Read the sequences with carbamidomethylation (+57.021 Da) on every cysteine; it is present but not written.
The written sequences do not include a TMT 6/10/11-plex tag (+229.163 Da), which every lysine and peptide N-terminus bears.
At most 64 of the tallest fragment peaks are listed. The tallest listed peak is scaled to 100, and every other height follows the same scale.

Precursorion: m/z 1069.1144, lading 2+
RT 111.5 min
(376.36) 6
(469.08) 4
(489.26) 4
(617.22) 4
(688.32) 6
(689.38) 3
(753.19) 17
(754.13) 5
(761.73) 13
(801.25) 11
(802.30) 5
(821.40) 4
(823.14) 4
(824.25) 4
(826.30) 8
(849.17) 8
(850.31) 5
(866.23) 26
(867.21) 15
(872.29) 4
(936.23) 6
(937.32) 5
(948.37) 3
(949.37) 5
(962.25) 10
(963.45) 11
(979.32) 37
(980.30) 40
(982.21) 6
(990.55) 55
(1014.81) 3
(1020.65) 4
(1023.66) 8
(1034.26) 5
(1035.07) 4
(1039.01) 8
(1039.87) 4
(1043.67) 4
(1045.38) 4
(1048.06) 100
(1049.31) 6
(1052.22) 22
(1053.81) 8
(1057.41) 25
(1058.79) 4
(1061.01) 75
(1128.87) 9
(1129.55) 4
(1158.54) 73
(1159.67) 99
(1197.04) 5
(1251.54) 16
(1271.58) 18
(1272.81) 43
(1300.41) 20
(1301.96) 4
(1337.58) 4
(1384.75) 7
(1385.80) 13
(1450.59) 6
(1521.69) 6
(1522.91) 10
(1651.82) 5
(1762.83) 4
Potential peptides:
1. RTEAYLPDDKNK, 75%
Assignments:
376.36,y1
469.08,b2-H2O
761.73,y9 2+
826.30,y10 2+
962.25,y4
963.45,b6
1043.67,b7-NH3
1061.01,p-NH3 2+
1158.54,b8-NH3
1450.59,y8
1521.69,y9

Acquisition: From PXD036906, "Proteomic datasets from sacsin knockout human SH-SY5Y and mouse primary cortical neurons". The sample was prepared from Mus musculus. Proteolysis was carried out with trypsin. Spectra were acquired by CID fragmentation. Fragment masses are of low resolution, good to about 0.5 m/z.